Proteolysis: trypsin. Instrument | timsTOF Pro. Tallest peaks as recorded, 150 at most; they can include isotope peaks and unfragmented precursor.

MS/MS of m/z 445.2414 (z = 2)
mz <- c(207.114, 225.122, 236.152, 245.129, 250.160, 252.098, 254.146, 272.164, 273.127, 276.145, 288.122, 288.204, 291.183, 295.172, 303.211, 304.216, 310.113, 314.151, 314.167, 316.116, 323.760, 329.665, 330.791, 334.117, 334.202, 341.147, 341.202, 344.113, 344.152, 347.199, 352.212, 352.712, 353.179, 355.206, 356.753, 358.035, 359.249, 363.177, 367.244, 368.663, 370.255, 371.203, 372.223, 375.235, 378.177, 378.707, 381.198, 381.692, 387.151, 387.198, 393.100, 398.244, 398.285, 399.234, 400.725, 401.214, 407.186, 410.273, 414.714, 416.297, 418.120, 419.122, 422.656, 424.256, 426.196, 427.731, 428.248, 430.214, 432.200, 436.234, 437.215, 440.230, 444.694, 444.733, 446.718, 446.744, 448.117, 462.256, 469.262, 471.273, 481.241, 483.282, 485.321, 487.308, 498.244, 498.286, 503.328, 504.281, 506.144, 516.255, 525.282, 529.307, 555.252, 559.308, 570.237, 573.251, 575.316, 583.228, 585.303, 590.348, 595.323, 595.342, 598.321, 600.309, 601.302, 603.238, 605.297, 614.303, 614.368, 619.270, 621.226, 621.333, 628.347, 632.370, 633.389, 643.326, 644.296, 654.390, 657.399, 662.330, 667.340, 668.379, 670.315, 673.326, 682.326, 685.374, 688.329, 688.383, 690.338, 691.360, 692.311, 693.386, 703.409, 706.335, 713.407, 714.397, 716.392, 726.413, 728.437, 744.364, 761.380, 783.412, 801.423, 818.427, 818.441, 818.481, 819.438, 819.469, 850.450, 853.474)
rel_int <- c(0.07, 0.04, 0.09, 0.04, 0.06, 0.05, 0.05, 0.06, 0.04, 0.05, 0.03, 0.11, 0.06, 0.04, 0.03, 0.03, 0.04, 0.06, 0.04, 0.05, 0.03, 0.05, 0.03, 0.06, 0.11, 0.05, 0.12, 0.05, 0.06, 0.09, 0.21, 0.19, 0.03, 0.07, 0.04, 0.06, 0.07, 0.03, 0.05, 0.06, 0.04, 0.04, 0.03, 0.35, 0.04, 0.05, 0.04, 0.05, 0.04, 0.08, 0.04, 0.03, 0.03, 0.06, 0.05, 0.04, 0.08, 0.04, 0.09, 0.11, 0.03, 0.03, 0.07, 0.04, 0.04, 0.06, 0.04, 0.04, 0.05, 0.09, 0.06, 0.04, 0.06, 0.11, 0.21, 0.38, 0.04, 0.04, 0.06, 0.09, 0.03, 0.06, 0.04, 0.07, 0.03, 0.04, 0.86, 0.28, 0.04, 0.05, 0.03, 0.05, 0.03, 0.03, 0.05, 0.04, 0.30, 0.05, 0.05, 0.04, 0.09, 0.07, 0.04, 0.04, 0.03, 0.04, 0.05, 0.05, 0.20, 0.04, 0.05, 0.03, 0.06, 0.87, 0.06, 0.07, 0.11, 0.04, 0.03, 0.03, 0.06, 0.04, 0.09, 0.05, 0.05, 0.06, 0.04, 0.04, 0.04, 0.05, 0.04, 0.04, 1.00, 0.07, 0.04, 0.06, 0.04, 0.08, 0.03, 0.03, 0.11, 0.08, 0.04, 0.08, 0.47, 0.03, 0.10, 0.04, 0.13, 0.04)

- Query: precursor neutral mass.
  888.468 Da; that is (m/z − 1.00728) times 2.

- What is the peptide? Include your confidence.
    ADAESLRK (confident, 99%)

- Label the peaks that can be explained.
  [(303.211, "y2"), (416.297, "y3"), (503.328, "y4"), (632.370, "y5"), (703.409, "y6"), (352.212, "y6^2"), (818.441, "y7"), (387.151, "b4"), (398.285, "y3-H2O"), (485.321, "y4-H2O"), (614.368, "y5-H2O"), (401.214, "y7-NH3^2"), (363.177, "b7-H2O^2"), (436.234, "p-H2O^2"), (316.116, "int. DAE"), (352.712, "y6^2 13C"), (819.438, "y7 13C")]